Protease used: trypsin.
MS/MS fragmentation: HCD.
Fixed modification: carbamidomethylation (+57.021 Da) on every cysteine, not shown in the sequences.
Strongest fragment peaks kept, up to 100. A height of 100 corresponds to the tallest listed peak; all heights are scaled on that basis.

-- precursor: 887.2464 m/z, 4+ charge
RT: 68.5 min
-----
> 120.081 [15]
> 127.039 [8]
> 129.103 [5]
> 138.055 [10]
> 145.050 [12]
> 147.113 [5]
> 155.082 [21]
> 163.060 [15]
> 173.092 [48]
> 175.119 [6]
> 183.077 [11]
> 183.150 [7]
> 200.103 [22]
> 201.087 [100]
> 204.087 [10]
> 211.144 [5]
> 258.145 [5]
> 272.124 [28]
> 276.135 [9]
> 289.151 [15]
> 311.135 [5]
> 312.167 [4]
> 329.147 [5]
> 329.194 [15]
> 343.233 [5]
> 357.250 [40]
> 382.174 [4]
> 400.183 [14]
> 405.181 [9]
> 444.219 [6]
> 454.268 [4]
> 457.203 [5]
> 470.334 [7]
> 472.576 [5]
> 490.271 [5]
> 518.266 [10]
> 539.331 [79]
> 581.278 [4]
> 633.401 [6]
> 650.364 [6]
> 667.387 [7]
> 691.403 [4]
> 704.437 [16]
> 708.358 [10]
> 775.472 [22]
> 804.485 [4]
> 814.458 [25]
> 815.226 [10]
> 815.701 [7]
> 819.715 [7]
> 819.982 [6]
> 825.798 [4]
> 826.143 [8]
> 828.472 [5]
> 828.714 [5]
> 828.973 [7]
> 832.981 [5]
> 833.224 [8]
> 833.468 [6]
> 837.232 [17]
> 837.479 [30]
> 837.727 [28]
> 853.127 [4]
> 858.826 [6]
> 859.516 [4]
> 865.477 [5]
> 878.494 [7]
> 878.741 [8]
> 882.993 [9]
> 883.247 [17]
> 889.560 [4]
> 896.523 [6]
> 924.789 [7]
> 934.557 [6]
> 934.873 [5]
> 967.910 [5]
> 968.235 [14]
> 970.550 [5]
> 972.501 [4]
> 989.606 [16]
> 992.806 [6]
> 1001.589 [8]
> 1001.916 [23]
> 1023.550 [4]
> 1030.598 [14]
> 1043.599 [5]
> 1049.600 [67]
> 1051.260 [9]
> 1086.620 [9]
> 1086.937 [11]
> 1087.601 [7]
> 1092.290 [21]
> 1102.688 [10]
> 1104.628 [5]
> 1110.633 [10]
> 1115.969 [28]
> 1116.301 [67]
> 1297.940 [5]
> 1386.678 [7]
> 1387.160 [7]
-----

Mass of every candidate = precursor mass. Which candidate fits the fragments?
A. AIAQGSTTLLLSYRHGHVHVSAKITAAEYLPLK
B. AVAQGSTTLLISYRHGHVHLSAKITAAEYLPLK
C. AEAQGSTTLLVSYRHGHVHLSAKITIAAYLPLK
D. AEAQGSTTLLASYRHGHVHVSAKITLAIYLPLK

The answer is AEAQGSTTLLVSYRHGHVHLSAKITIAAYLPLK, option C.

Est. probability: 99%
Ion assignments: 129.103: y1-H2O | 147.113: y1 | 173.092: a2 | 183.077: b2-H2O | 201.087: b2 | 272.124: b3 | 311.135: int. EAQ-H2O | 329.147: int. EAQ | 343.233: int. KIT | 357.250: y3 | 382.174: b4-H2O | 400.183: b4 | 457.203: b5 | 470.334: y4 | 633.401: y5 | 704.437: y6 | 775.472: y7 | 825.798: y22 3+ | 837.232: y31 4+ | 837.479: y31 4+ M+1 | 837.727: y31 4+ M+2 | 853.127: b24 3+ | 858.826: y23 3+ | 882.993: parent-NH3 4+ | 883.247: parent-NH3 4+ M+1 | 896.523: y24 3+ | 967.910: y26 3+ | 972.501: b10 | 989.606: y9 | 1001.589: y27 3+ | 1001.916: y27 3+ M+1 | 1030.598: y28 3+ | 1049.600: y29 3+ | 1092.290: y30 3+ | 1102.688: y10 | 1115.969: y31 3+ | 1116.301: y31 3+ M+1